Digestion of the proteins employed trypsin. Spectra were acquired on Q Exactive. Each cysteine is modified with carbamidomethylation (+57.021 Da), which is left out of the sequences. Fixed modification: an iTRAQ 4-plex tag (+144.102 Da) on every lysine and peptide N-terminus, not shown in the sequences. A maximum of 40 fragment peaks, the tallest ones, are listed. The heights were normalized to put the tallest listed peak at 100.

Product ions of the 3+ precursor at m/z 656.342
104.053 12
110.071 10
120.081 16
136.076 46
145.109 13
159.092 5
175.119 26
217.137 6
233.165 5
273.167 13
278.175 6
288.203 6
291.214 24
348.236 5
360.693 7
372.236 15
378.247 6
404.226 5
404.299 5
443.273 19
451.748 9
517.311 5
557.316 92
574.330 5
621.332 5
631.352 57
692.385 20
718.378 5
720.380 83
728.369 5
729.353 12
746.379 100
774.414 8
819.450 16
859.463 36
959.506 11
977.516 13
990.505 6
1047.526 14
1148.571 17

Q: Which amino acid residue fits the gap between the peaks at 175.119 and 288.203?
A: The match is leucine or isoleucine (L/I): gap 113.084, residue mass 113.084.

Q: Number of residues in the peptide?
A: Number of residues: 17.

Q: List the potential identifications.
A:
1. QVANYVTGMIN(+0.98)GNTAIR [very high, 99%]

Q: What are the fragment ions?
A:
104.05 immonium M
136.08 immonium Y
145.11 cleaved tag
175.12 y1
273.17 b1
288.20 y2
372.24 b2
443.27 b3
557.32 b4
574.33 y5
631.35 y6
692.39 a5
720.38 b5
728.37 y7-H2O
729.35 y7-NH3
746.38 y7
819.45 b6
859.46 y8
959.51 b8-H2O
977.52 b8
990.51 y9
1047.53 y10
1148.57 y11

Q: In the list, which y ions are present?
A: y1, y2, y5, y6, y7, y8, y9, y10 and y11.